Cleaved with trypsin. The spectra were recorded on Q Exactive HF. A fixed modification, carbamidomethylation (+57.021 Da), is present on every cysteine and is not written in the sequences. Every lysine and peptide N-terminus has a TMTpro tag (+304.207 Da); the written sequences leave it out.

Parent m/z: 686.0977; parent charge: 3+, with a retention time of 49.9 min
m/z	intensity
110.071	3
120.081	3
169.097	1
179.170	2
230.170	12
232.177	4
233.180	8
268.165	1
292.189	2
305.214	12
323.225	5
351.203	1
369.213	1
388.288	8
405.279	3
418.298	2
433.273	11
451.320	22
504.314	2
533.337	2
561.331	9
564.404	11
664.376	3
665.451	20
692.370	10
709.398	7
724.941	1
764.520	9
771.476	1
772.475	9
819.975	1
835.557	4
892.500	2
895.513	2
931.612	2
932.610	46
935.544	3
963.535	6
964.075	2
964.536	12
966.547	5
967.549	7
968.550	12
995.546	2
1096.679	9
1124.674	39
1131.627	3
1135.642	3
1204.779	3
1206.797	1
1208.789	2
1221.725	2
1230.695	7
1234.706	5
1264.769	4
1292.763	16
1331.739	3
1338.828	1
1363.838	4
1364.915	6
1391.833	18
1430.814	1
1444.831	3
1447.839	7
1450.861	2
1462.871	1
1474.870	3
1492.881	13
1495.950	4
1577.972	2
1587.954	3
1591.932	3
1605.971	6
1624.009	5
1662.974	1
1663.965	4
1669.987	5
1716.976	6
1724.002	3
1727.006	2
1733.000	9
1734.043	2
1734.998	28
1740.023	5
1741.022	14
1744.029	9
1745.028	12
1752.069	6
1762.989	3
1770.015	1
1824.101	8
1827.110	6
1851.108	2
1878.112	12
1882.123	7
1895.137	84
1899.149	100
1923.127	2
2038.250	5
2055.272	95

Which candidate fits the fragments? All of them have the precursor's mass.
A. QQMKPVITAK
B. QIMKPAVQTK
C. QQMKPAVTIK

C, i.e. QQMKPAVTIK.

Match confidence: very strong
Peak identities: internal PAV (268.165), tag ion (305.214), internal PAVT (369.213), a(1) (405.279), b(1) (433.273), y(1) (451.320), a(2) (533.337), b(2) (561.331), y(2) (564.404), a(3) (664.376), y(3) (665.451), b(3) (692.370), y(4) (764.520), y(5) (835.557), y(6) (932.610), a(4) (1096.679), b(4) (1124.674), b(5) (1221.725), a(6) (1264.769), b(6) (1292.763), a(7) (1363.838), y(7) (1364.915), b(7) (1391.833), b(8)-H2O (1474.870), b(8) (1492.881), y(8) (1495.950), a(9) (1577.972), b(9)-H2O (1587.954), b(9) (1605.971), y(9) (1624.009)